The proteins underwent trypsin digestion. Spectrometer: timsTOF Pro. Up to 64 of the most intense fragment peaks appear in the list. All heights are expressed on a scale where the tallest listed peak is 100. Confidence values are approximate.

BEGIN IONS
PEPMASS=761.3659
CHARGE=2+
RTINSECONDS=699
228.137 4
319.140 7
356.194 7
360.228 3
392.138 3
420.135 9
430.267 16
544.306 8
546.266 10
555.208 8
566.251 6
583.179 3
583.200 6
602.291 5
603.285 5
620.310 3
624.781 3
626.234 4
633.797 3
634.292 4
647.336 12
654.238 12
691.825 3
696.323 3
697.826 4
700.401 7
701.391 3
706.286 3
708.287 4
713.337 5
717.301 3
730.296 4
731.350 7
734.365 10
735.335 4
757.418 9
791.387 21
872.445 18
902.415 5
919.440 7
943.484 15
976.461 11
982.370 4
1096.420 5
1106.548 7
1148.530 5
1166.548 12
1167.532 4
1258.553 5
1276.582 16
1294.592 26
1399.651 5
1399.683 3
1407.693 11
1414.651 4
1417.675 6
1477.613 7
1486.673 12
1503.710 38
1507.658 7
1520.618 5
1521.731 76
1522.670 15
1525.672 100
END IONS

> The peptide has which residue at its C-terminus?
That is lysine (K).

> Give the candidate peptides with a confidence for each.
NLQW[Trp->Kynurenin]GQGSGTENVK (prob. 90%)

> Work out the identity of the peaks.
{"360.228": "y3+ +NVK", "647.336": "y6+ +GTE", "734.365": "y7+ +S", "791.387": "y8+ +G", "919.440": "y9+ +Q", "976.461": "y10+ +G", "1166.548": "y11+ +W[Trp->Kynurenin]", "1294.592": "y12+ +Q", "1407.693": "y13+ +L", "228.137": "b2+ +NL", "356.194": "b3+ +Q", "546.266": "b4+ +W[Trp->Kynurenin]", "603.285": "b5+ +G", "731.350": "b6+ +Q", "902.415": "y9-NH3+", "1148.530": "y11-H2O+", "1276.582": "y12-H2O+", "713.337": "b6-H2O+", "1258.553": "b12-H2O+", "1521.731": "p+"}